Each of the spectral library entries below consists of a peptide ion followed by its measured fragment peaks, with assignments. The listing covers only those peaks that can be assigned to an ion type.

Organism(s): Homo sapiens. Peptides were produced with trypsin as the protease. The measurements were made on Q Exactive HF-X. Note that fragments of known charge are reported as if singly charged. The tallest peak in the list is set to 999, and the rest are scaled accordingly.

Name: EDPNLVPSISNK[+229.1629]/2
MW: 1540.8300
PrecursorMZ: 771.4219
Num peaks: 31
167.081 39 int PS-18
184.108 62 int PN-28
185.092 32 int PS
200.139 23 int NL-28
212.103 589 int PN
213.087 27 int DP
228.134 29 int NL
230.170 218 whole tag
245.077 27 b2
324.119 22 b3-18
325.187 419 int PNL
327.130 39 int DPN
376.275 117 y1
424.255 46 int PNLV
438.161 95 b4-18
439.145 17 b4-17
440.214 29 int DPNL
456.172 68 b4
490.318 88 y2
541.261 37 a5
551.246 62 b5-18
552.226 17 b5-17
569.256 140 b5
577.350 212 y3
668.325 39 b6
690.434 56 y4
777.466 66 y5
856.509 44 y6-18
857.493 43 y6-17
874.519 999 y6
973.587 93 y7
Conf.: 99%

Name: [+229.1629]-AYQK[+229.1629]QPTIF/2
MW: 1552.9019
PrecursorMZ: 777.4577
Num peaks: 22
101.071 57 immonium Q
120.081 55 immonium F
136.076 180 immonium Y
230.170 957 whole tag
273.212 154 a1
279.170 52 y2
301.207 254 b1
464.270 149 b2
477.270 44 y4
564.334 67 a3
592.329 162 b3
921.592 123 a4
949.586 316 b4
1049.651 480 a5
1077.646 999 b5
1174.698 97 b6
1247.750 457 a7
1257.734 171 b7-18
1275.746 715 b7
1360.835 223 a8
1388.830 202 b8
1553.911 737 parent
Conf.: 99%

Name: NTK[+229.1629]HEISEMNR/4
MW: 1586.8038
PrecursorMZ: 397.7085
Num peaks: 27
102.055 329 immonium E
104.053 218 immonium M
110.071 999 immonium H
112.087 154 immonium R-17
158.092 266 y1-17
175.119 819 y1
230.170 805 whole tag
272.135 431 y2-17
289.162 753 y2
420.202 608 y3
531.235 225 y4-18
549.245 129 y4
573.357 208 b3
606.356 99 int K[+229.1629]HE-18
624.367 104 int K[+229.1629]HE
636.278 93 y5
682.421 378 a4
693.388 95 b4-17
710.415 365 b4
794.407 360 parent(2+)
811.464 282 a5
822.431 244 b5-17
839.458 687 b5
924.545 83 a6
952.543 128 b6
1021.562 161 b7-18
1039.574 82 b7
Conf.: 99%

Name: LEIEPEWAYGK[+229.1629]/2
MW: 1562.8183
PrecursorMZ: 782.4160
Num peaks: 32
102.055 83 immonium E
136.076 63 immonium Y
159.092 175 immonium W
199.108 168 int EP-28
209.092 34 int EP-18
215.139 402 a2
225.123 47 b2-18
227.103 378 int EP
230.129 26 int WA-28
230.170 308 whole tag
243.134 999 b2
258.124 51 int WA
288.134 20 int EW-28
298.119 31 int EW-18
316.129 34 int EW
338.207 19 b3-18
340.187 27 int IEP
356.218 107 b3
372.176 55 int EIE
376.276 204 y1
387.166 22 int EWA
413.182 182 int PEW
433.297 583 y2
457.265 12 a4
484.219 108 int PEWA
485.260 21 b4
596.361 724 y3
667.398 544 y4
853.477 144 y5
964.508 34 y6-18
982.518 29 y6
1079.573 439 y7
Conf.: 99%